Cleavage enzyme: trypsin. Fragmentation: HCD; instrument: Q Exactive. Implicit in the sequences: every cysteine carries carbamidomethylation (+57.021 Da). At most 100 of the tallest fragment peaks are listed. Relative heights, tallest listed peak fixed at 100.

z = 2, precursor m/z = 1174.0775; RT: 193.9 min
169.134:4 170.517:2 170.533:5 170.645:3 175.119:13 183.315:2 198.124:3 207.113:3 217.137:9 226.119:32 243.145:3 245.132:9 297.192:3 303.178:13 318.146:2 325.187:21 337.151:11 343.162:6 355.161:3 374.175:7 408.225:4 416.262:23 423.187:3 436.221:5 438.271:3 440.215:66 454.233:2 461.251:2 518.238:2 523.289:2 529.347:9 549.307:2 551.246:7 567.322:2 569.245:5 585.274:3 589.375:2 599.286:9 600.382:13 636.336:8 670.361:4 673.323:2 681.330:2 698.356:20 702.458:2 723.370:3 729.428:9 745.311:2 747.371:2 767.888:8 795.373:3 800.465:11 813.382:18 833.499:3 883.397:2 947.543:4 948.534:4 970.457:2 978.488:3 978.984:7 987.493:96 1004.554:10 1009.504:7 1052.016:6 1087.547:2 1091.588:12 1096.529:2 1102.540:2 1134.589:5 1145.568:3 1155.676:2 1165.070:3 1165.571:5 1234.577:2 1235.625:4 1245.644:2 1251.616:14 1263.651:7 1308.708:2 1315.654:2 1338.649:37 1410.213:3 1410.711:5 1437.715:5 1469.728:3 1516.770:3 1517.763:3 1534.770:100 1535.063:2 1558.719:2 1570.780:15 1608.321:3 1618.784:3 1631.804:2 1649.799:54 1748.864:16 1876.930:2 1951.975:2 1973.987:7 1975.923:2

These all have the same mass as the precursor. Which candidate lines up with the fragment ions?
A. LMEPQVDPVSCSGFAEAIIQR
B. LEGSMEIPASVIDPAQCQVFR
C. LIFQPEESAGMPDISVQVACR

A fits best. A count of matched b and y ions gives 27 for A, 3 for B and 1 for C.

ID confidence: very high, 99%
Peak annotations:
m/z 175.12: y1 +R
m/z 303.18: y2 +Q
m/z 416.26: y3 +I
m/z 529.35: y4 +I
m/z 600.38: y5 +A
m/z 729.43: y6 +E
m/z 800.47: y7 +A
m/z 1004.55: y9 +GF
m/z 1091.59: y10 +S
m/z 1251.62: y11 +C
m/z 1338.65: y12 +S
m/z 1437.72: y13 +V
m/z 1534.77: y14 +P
m/z 767.89: y14^2+
m/z 1649.80: y15 +D
m/z 1748.86: y16 +V
m/z 1876.93: y17 +Q
m/z 1973.99: y18 +P
m/z 987.49: y18^2+
m/z 1052.02: y19^2+ +E
m/z 245.13: b2 +LM
m/z 374.18: b3 +E
m/z 599.29: b5 +PQ
m/z 698.36: b6 +V
m/z 813.38: b7 +D
m/z 1009.50: b9 +PV
m/z 1096.53: b10 +S
m/z 1516.77: y14-H2O
m/z 978.49: y18-H2O^2+
m/z 978.98: y18-NH3^2+
m/z 681.33: b6-NH3
m/z 795.37: b7-H2O
m/z 217.14: a2
m/z 670.36: a6
m/z 1165.07: p-H2O^2+
m/z 1165.57: p-NH3^2+
m/z 198.12: internal-PQ-CO
m/z 226.12: internal-PQ
m/z 325.19: internal-PQV
m/z 337.15: internal-EPQ-H2O
m/z 343.16: internal-QVD
m/z 355.16: internal-EPQ
m/z 440.22: internal-PQVD
m/z 454.23: internal-EPQV
m/z 636.34: internal-PQVDPV
m/z 1517.76: y14-H2O M+1